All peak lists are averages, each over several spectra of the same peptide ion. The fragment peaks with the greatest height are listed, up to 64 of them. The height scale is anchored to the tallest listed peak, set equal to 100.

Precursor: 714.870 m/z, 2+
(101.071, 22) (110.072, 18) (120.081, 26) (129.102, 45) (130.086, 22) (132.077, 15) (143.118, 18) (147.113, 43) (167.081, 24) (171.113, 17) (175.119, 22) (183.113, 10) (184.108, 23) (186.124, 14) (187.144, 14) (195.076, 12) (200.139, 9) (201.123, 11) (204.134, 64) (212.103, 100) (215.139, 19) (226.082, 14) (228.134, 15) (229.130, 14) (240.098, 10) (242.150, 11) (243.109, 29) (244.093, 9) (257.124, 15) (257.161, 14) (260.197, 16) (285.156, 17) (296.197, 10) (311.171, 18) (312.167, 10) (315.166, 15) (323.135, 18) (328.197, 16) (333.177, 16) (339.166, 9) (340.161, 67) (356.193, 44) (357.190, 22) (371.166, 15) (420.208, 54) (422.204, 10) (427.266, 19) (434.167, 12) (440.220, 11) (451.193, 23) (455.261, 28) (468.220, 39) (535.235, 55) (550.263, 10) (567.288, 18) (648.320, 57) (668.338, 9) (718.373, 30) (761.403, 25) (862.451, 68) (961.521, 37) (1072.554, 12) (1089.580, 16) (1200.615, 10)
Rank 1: PNQQVTIIDSEGK, 0.99
Mods: none | Calculated monoisotopic mass: 1427.7256 Da | Explained intensity: 75% | Cleavages seen: 11 of 12 | Protein: Large ribosomal subunit assembly factor BipA (bipA, P0DTT0) | Residues the ladder does not order: P1-N2
Peaks accounted for: 101.071: imm. Q, 129.102: y(1)-H2O, 130.086: y(1)-NH3, 147.113: y(1), 183.113: internal VT-H2O, 184.108: a(2), 186.124: y(2)-H2O, 187.144: internal TI-CO, 195.076: b(2)-NH3, 200.139: internal QV-CO, 201.123: internal VT, 204.134: y(2), 212.103: b(2), 215.139: internal TI, 228.134: internal QV, 229.130: internal QQ-CO, 243.109: internal NQ, 257.124: internal QQ, 312.167: a(3), 315.166: y(3)-H2O, 323.135: b(3)-NH3, 333.177: y(3), 340.161: b(3), 356.193: internal QQV, 357.190: internal QQV+i, 371.166: internal NQQ, 420.208: y(4), 440.220: a(4), 451.193: b(4)-NH3, 468.220: b(4), 535.235: y(5), 550.263: b(5)-NH3, 567.288: b(5), 648.320: y(6), 668.338: b(6), 761.403: y(7), 862.451: y(8), 961.521: y(9), 1072.554: y(10)-NH3, 1089.580: y(10), 1200.615: y(11)-NH3

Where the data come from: Source organism: Escherichia coli. Fragmentation | HCD.